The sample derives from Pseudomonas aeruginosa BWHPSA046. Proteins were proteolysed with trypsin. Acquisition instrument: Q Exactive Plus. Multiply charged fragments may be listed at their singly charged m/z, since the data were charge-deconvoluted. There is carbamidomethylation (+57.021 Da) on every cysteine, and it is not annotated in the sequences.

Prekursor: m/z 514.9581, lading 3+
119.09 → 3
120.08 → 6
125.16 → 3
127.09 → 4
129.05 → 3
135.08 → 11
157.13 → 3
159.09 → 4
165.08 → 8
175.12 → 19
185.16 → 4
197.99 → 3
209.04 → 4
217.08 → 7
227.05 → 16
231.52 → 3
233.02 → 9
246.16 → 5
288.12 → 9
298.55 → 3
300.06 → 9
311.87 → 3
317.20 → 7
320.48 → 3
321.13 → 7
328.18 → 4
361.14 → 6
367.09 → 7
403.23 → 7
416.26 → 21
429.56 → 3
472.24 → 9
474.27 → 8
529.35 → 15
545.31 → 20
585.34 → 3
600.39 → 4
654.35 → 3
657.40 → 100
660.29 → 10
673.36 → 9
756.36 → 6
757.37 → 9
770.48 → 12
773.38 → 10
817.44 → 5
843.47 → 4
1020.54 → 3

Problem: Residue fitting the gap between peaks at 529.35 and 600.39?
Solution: That is a gap of 71.04, so it matches alanine (A) (residue mass 71.04).

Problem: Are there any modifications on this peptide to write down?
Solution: No.

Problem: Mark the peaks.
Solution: 175.12 (y1), 246.16 (y2), 317.20 (y3), 416.26 (y4), 529.35 (y5), 600.39 (y6), 657.40 (y7), 660.29 (b8), 756.36 (b9-NH3), 770.48 (y8), 773.38 (b9)

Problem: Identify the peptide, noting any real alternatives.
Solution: {"VGGSSGTNLIGALVAAR": "99%"}

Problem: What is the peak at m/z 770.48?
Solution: The peak at m/z 770.48 comes from y8, that is, the last 8 residues (IGALVAAR), charge 1+.

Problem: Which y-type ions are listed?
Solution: y1, y2, y3, y4, y5, y6, y7 and y8.

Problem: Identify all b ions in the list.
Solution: b8 and b9.